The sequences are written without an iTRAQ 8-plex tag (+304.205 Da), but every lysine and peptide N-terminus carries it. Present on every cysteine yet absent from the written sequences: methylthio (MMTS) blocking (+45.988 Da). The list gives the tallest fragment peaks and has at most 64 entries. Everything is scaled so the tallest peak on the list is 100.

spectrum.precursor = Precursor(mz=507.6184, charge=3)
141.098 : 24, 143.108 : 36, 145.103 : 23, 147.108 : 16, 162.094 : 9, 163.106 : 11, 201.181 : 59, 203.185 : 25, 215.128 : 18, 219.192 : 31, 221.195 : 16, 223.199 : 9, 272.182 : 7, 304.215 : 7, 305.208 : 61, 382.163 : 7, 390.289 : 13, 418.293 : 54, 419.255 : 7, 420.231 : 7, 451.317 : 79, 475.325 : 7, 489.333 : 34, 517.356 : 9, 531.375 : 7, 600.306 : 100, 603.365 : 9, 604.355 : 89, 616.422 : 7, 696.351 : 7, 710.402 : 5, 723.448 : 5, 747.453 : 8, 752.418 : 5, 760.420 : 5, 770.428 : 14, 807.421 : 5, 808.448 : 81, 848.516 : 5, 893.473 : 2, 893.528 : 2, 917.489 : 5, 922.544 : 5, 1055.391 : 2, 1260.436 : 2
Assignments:
* 451.32 = y1
* 600.31 = y2
* 770.43 = y4
* 917.49 = y5
* 418.29 = b1
* 489.33 = b2
* 604.36 = b3
* 808.45 = b5
Call: IADFGLCK, probability 0.99
Modifications: only the fixed ones
Molecular formula: C54[13C]14H113N15[15N]2O17S2
Precursor error: -1.2 ppm
Cleavages seen: 7 of 7
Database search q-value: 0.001

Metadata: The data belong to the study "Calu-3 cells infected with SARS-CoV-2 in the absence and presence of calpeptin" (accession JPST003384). organism=Homo sapiens. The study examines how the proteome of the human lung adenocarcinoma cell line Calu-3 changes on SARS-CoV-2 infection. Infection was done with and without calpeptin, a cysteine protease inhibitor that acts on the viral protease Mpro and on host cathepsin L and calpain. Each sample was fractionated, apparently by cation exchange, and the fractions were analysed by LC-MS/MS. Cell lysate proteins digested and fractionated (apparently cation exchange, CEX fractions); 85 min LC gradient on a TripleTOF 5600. Experimental condition: strain: Calu-3; material: cells. Proteolytic enzyme: trypsin. The instrument in this experiment was TripleTOF 5600.